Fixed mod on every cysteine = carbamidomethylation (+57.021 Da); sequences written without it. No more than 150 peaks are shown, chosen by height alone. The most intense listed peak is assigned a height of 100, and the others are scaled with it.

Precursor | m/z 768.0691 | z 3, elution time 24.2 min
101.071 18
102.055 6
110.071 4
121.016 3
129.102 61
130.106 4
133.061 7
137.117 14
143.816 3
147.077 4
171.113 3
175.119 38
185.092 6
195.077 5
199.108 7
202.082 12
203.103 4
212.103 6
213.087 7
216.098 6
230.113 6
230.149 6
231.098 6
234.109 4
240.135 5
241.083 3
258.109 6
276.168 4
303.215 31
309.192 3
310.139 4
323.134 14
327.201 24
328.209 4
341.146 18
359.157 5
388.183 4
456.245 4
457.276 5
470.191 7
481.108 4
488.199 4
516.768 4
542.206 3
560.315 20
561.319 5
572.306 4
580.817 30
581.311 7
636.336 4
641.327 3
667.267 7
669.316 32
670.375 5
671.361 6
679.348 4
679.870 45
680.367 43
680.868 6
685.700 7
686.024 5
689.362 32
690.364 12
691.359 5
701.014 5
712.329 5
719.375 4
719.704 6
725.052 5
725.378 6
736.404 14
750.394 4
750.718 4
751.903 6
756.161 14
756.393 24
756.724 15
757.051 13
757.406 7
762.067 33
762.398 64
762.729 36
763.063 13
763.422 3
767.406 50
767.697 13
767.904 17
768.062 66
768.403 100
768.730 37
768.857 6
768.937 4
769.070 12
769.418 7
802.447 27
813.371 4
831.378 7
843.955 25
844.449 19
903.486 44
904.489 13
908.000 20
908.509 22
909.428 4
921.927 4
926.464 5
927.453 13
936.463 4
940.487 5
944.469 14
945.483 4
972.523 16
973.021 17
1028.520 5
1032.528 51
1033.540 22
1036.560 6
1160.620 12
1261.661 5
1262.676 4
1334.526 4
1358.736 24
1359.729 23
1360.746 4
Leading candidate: ETQEKNTLPTKETIEQEKR, probability 99%
Molecular formula: C96H164N28O37
Calculated monoisotopic mass: 2301.1812 Da
Explained intensity: 57%
Source protein: Thymosin beta-10 (TMSB10, P63313)
Fragment ions: 101.071 (immonium Q); 102.055 (a1); 171.113 (internal PT-CO); 175.119 (y1); 199.108 (internal PT); 203.103 (a2); 212.103 (internal TQ-H2O); 213.087 (b2-H2O); 216.098 (internal NT); 230.113 (internal TQ); 230.149 (internal TK); 231.098 (b2); 258.109 (internal QE); 303.215 (y2); 309.192 (internal PTK-H2O); 327.201 (internal PTK); 341.146 (b3-H2O); 359.157 (b3); 456.245 (internal PTKE); 457.276 (internal KNTL); 470.191 (b4-H2O); 488.199 (b4); 516.768 (y8 2+); 560.315 (y4); 561.319 (y4 M+1); 572.306 (y9-NH3 2+); 580.817 (y9 2+); 670.375 (internal PTKETI); 671.361 (y11-NH3 2+); 679.870 (y11 2+); 680.367 (y11 2+ M+1); 680.868 (y11 2+ M+2); 689.362 (y5); 690.364 (y5 M+1); 691.359 (b12-H2O 2+); 712.329 (b6-H2O); 725.052 (y18 3+); 736.404 (y12 2+); 762.067 (precursor-H2O 3+); 762.398 (precursor-NH3 3+); 762.729 (precursor-NH3 3+ M+1); 763.063 (precursor-NH3 3+ M+2); 802.447 (y6); 813.371 (b7-H2O); 831.378 (b7); 843.955 (y14 2+); 903.486 (y7); 904.489 (y7 M+1); 908.000 (y15 2+); 908.509 (y15 2+ M+1); 926.464 (b8-H2O); 927.453 (b8-NH3); 944.469 (b8); 972.523 (y16 2+); 973.021 (y16 2+ M+1); 1032.528 (y8); 1033.540 (y8 M+1); 1036.560 (y17 2+); 1160.620 (y9); 1261.661 (y10); 1358.736 (y11); 1359.729 (y11 M+1)

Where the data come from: In terms of species, the sample is from Homo sapiens. Experimental condition: strain: MCF-7; material: cell lysate; method: SILAC, Q Exactive; silac pair: MCF-7 vs MCF-7 control. Peptides were fragmented with HCD.